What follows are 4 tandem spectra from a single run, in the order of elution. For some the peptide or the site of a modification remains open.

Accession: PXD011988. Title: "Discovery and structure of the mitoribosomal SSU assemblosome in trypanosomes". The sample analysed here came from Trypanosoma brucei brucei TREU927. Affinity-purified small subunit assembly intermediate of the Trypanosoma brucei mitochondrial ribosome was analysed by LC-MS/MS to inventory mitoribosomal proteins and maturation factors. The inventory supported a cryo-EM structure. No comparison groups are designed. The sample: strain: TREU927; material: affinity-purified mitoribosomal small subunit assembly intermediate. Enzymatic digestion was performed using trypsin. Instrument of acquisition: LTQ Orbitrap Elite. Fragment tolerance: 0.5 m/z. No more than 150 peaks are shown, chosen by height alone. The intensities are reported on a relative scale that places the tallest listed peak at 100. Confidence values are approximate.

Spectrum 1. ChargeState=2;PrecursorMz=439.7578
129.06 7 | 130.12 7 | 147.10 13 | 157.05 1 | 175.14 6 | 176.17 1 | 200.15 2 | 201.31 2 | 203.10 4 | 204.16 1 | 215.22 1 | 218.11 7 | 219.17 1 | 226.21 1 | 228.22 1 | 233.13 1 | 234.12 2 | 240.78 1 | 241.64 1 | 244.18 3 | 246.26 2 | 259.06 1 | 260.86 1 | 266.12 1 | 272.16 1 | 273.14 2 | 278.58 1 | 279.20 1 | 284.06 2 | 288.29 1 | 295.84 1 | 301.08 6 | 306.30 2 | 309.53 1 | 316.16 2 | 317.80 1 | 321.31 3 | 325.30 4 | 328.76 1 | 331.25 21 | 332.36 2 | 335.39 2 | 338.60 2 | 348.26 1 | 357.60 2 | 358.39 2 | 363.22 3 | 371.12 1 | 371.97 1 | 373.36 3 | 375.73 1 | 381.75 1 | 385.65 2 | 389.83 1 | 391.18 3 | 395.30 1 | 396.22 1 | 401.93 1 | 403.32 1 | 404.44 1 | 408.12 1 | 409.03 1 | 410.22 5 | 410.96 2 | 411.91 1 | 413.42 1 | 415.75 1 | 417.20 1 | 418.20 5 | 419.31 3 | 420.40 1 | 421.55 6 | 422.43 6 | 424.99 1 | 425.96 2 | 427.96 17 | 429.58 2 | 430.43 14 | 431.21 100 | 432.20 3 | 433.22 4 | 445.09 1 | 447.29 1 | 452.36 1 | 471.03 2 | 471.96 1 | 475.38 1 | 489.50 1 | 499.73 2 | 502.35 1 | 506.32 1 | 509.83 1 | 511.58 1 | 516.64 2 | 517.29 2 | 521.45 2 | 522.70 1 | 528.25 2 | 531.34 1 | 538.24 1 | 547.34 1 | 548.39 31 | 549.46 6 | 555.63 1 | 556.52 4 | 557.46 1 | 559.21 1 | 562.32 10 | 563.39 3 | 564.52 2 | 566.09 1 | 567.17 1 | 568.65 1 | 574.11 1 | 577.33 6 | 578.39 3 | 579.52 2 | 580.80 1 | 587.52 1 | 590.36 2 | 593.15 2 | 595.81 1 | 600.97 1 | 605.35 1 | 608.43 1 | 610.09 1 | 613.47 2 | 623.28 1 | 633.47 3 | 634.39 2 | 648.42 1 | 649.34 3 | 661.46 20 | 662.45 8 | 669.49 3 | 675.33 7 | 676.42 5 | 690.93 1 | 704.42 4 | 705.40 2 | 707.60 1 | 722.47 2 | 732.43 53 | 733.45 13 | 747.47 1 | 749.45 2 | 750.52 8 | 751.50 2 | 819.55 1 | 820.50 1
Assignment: RYVELAK, 0.70
What each peak is:
130.12 → y1-NH3
147.10 → y1
218.11 → y2
331.25 → y3
391.18 → a3
431.21 → precursor-H2O²⁺
548.39 → b4
549.46 → b4 13C
661.46 → b5
662.45 → b5 13C
722.47 → y6
732.43 → b6
733.45 → b6 13C

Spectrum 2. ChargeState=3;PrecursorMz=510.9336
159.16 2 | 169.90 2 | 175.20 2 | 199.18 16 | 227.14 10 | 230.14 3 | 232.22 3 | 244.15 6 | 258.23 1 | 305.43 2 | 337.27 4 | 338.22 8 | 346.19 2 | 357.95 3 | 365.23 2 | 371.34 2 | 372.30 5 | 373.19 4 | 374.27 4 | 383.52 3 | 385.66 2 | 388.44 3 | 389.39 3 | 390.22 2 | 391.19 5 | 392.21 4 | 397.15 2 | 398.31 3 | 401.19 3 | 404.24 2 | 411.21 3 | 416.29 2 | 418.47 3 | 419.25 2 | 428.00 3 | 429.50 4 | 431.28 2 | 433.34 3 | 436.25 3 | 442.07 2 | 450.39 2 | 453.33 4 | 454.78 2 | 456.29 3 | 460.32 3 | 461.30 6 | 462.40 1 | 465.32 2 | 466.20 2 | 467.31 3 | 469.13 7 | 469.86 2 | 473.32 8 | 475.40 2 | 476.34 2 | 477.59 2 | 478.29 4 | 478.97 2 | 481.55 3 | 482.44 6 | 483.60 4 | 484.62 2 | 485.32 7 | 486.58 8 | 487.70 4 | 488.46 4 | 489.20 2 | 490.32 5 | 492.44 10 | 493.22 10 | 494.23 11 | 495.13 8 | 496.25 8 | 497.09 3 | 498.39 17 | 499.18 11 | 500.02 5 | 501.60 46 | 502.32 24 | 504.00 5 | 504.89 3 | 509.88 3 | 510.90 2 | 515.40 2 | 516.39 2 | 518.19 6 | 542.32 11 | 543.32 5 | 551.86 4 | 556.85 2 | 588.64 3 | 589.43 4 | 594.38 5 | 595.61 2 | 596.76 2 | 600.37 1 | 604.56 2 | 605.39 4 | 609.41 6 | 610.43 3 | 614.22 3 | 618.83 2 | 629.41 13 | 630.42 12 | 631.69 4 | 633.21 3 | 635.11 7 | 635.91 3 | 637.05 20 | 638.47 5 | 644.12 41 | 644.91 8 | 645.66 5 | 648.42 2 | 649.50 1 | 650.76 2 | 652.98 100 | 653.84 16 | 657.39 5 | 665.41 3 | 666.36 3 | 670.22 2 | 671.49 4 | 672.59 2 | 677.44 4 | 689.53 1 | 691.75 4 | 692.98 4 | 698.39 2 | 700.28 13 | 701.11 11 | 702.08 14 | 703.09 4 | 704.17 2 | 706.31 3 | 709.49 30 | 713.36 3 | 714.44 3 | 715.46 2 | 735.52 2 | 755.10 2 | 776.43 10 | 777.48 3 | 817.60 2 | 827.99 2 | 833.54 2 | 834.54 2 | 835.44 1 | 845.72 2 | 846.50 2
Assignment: no peptide assigned

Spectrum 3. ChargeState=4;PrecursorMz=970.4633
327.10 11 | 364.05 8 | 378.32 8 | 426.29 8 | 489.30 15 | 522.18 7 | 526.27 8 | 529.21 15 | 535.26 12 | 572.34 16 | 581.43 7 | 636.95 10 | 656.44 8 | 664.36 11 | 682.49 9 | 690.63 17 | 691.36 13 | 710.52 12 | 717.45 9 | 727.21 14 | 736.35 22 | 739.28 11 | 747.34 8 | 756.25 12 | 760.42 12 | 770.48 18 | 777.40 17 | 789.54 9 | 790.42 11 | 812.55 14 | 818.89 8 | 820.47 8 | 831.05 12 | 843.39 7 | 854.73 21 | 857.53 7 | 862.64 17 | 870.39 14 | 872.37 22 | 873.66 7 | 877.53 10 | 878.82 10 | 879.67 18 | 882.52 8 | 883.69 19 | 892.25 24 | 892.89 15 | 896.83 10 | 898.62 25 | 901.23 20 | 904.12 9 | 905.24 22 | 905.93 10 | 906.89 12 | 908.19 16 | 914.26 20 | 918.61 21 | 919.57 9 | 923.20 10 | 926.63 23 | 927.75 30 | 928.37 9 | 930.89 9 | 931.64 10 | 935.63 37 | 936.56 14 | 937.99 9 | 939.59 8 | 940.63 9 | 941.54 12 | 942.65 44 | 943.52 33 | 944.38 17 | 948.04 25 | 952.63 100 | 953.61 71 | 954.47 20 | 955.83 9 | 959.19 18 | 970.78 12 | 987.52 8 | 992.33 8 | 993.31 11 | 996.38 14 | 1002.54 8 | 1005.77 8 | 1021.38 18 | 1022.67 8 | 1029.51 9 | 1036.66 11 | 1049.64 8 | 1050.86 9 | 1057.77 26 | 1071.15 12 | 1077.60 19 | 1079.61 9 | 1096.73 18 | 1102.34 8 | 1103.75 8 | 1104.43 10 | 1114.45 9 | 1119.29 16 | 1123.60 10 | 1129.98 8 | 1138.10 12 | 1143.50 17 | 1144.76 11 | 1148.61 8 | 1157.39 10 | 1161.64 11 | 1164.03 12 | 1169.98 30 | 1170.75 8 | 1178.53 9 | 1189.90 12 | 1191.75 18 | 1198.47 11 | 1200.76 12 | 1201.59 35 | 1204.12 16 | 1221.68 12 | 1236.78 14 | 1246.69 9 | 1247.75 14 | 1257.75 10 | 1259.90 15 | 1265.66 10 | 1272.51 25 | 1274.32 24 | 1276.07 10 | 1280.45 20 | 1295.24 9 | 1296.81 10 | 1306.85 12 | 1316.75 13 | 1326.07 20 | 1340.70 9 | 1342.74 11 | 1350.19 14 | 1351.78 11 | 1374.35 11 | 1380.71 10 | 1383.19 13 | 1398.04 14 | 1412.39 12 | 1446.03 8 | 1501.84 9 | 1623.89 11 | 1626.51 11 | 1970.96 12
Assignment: none found

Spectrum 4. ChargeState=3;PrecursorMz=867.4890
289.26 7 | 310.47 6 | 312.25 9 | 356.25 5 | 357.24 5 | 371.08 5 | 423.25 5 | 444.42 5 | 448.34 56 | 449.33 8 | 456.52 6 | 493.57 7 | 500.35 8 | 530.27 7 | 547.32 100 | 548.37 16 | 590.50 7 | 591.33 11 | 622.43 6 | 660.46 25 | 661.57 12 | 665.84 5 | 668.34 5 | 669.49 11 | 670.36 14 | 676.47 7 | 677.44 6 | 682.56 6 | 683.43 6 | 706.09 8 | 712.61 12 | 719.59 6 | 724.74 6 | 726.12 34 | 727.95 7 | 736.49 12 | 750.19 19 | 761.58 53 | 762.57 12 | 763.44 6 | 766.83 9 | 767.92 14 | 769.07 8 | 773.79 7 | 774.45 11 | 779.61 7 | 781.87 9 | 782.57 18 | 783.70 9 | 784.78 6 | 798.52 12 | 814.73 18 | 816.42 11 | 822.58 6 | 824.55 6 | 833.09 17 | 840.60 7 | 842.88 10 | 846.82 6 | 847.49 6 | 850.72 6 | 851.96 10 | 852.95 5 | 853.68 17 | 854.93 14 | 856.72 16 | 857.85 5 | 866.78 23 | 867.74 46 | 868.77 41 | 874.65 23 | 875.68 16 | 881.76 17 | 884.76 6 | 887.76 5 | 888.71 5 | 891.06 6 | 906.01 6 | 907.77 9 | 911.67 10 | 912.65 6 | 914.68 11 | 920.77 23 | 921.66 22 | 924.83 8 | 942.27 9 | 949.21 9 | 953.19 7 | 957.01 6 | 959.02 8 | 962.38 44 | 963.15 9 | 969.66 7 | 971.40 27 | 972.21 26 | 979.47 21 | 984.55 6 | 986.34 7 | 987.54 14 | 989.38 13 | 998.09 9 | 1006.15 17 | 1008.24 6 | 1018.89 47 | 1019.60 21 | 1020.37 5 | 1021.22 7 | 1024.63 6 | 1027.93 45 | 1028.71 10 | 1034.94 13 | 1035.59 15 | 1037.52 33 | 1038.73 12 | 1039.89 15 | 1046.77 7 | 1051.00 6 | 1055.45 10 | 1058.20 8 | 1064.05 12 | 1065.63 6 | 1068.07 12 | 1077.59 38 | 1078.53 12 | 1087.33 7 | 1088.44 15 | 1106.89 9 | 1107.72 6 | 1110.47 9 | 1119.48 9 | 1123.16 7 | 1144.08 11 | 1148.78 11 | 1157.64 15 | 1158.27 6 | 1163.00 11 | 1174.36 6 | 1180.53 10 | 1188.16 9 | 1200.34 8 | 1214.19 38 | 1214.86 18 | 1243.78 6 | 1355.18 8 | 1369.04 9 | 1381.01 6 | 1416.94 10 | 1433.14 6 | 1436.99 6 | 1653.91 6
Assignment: EDVVRLPDVTGVVALYLTLVC[Carbamidomethyl]IR, 0.90
Precursor error: +1.7 ppm; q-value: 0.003
What each peak is:
448.34 → y3
449.33 → y3 13C
547.32 → y4
548.37 → y4 13C
591.33 → b11²⁺
660.46 → y5
661.57 → y5 13C
712.61 → b6
726.12 → b14²⁺
761.58 → y6
762.57 → y6 13C
782.57 → b15²⁺
874.65 → y7
875.68 → y7 13C
911.67 → b17-H2O²⁺
920.77 → b17²⁺
962.38 → b18-H2O²⁺
971.40 → b18²⁺
1018.89 → b19-H2O²⁺
1027.93 → b19²⁺
1037.52 → y8
1077.59 → b20²⁺